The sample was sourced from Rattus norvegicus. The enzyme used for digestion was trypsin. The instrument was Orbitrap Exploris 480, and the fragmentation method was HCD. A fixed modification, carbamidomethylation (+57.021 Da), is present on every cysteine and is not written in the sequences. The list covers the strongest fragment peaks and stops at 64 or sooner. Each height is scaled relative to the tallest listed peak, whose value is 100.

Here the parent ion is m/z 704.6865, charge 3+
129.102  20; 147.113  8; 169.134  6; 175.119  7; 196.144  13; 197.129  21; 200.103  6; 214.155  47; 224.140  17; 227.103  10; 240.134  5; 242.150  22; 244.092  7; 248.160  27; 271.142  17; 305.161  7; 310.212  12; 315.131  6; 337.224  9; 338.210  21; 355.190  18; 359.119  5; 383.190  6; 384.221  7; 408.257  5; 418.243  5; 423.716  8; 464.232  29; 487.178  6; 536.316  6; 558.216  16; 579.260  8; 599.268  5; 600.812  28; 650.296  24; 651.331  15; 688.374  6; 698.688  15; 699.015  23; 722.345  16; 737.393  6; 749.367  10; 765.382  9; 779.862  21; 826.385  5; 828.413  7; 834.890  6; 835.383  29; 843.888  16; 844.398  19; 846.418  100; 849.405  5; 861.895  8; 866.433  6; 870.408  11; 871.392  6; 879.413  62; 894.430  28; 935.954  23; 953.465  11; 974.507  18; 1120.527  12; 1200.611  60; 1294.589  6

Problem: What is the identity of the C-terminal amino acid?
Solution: Lysine, K.

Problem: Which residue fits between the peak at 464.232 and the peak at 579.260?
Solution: The match is aspartate (D): gap 115.028, residue mass 115.027.

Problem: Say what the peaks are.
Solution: 147.113 y1+ | 248.160 y2+ | 464.232 y4+ | 579.260 y5+ | 650.296 y6+ | 749.367 y7+ | 846.418 y8+ | 423.716 y8++ | 974.507 y9+ | 1200.611 y11+ | 600.812 y11++ | 722.345 y13++ | 779.862 y14++ | 843.888 y15++ | 879.413 y16++ | 935.954 y17++ | 242.150 b2+ | 129.102 y1-H2O+ | 828.413 y8-H2O+ | 834.890 y15-H2O++ | 835.383 y15-NH3++ | 870.408 y16-H2O++ | 224.140 b2-H2O+ | 337.224 b3-H2O+ | 338.210 b3-NH3+ | 408.257 b4-H2O+ | 536.316 b5-H2O+ | 765.382 b7-H2O+ | 894.430 b8-H2O+ | 1120.527 b10-H2O+ | 214.155 a2+ | 698.688 prec-H2O+++ | 699.015 prec-NH3+++ | 169.134 internal PV-CO | 197.129 internal PV | 200.103 internal AQ | 227.103 internal EP | 244.092 internal QD | 315.131 internal AQD | 359.119 internal DNE | 383.190 internal PVAD | 487.178 internal QDNE | 599.268 internal PVADSE | 844.398 y15++ iso1

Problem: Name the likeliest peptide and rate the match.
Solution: {"QLIAQDNEPEKPVADSETK": "near certain, 99%"}